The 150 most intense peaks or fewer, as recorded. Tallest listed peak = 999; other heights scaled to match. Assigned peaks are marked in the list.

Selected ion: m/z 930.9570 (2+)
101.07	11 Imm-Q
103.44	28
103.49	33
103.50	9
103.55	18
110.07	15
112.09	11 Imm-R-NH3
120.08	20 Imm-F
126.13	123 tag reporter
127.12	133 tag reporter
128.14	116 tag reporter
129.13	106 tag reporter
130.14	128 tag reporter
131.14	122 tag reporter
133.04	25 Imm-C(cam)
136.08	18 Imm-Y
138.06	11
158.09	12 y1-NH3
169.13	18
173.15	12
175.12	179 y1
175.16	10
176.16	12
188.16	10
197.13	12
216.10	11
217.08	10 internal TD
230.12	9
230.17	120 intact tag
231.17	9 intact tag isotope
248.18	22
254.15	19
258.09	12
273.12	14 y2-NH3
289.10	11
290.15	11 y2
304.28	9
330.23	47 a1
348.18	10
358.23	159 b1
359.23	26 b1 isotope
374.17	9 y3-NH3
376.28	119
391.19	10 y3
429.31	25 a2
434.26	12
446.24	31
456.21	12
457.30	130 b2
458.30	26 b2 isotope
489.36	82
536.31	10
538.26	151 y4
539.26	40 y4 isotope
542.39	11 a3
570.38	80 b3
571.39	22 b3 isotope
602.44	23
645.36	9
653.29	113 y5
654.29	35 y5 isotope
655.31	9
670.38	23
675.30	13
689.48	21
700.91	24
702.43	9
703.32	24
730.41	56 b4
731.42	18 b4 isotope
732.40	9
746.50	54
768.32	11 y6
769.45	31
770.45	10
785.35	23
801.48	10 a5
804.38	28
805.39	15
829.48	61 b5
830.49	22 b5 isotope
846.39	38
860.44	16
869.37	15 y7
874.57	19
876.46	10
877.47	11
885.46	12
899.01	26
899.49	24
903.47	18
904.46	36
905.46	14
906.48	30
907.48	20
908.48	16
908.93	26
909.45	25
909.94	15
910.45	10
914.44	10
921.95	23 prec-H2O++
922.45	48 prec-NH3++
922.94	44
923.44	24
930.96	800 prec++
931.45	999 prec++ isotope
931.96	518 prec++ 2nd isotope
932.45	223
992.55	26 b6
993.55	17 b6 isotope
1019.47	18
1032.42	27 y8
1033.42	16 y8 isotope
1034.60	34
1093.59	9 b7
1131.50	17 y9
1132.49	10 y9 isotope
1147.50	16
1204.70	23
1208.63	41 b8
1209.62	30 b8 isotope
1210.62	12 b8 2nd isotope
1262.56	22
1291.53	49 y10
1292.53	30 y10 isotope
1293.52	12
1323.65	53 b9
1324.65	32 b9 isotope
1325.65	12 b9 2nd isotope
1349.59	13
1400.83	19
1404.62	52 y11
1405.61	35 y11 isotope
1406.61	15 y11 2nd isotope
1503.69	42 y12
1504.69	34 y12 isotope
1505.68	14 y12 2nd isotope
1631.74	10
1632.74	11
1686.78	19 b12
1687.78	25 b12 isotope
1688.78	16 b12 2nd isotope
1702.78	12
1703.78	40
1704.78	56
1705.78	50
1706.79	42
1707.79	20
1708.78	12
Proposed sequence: (+229.16)-QVIC(+57.02)VYTDDFTDR (0.99)
Molecular formula: C78[13C]4H126N19[15N]O27S
Theoretical neutral mass: 1859.8927 Da
Precursor error: +3.6 ppm
Intensity explained: 73%
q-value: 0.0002
Source protein: UPF0696 protein C11orf68 homolog (Bles03, Q566Q8)
Taxon: Rattus norvegicus
Order not fixed by the main ion series: none

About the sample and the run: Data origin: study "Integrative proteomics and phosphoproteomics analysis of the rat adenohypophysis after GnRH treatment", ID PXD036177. The material is from Rattus norvegicus. Conditions of this sample: material: adenohypophysis; multiplexed conditions: negative control and GnRH (gonadorelin) treated. Cleaved with trypsin. Which instrument and fragmentation? Q Exactive HF and HCD.